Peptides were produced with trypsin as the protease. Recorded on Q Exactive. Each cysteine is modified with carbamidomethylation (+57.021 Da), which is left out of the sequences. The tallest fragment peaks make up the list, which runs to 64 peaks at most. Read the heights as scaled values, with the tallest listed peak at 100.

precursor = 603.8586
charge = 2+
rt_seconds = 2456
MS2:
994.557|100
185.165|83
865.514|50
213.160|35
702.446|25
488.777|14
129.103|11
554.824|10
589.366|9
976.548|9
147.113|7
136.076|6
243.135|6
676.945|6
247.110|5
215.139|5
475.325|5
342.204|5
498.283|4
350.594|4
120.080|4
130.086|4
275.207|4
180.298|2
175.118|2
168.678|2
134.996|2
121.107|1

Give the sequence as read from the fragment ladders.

The neutral mass is 1205.703 Da for the 2+ precursor at m/z 603.8586.

y fragments, read from the C-terminus, starting with one water and one proton (19.018):
y1 147.113: +128.095 = K
y2 275.207: +128.094 = K
y4 475.325: +200.118 = a gap that may be L/I + S, or T + V (this step gives no order)
y5 589.366: +114.041 = N
y6 702.446: +113.080 = L/I
y7 865.514: +163.068 = Y
y8 994.557: +129.043 = E
Subtract the last y ion from the whole peptide (MH+): 212.15 = a gap that may be L/I + V (this step gives no order)

Take a proton (1.007) as the start and read the b series from the N-terminus:
b2 213.160: +212.153 = a gap that may be L/I + V (this step gives no order)
b3 342.204: +129.044 = E

These steps get as far as [gap 212.153]EYLN[gap 200.118]KK, leaving the gaps open. Each L may be isoleucine.

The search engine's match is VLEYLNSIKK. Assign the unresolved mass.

VL accounts for the 212.153 gap (calc. 212.152).
SI accounts for the 200.118 gap (calc. 200.116).
The whole peptide comes to 1205.702 Da, against 1205.703 measured.

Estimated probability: 99%
Interpreted peaks:
994.557	y8
185.165	a2
865.514	y7
213.160	b2
702.446	y6
488.777	y8-18^2
129.103	y1-18
589.366	y5
976.548	y8-18
147.113	y1
136.076	immonium Y
243.135	internal LE
215.139	internal LE-28
475.325	y4
342.204	b3
130.086	y1-17
275.207	y2